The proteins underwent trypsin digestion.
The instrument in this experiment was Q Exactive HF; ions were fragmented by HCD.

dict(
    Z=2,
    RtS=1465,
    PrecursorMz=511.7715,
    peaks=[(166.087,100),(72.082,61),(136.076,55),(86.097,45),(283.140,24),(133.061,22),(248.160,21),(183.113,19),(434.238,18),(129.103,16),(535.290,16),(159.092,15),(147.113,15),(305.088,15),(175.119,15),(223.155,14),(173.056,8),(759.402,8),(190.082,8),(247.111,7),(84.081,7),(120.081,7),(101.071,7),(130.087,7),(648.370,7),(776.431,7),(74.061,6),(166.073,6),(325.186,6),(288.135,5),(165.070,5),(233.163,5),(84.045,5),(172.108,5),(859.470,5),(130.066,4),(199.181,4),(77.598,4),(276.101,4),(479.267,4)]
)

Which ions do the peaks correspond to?
y1 +K	147.11
y2 +T	248.16
y3 +W	434.24
y4 +T	535.29
y5 +L	648.37
y6 +Q	776.43
b2 +VM(ox)	247.11
y1-H2O	129.10
y1-NH3	130.09
y6-NH3	759.40
y7-CH4SO	859.47
b2-CH4SO	183.11
imm. V	72.08
imm. T	74.06
imm. Q-NH3	84.05
imm. K-NH3	84.08
imm. L/I	86.10
imm. Q	101.07
imm. W	159.09

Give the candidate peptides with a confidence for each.
VM(ox)QLTWTK [0.99]

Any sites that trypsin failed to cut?
None present.

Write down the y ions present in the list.
y1, y2, y3, y4, y5 and y6.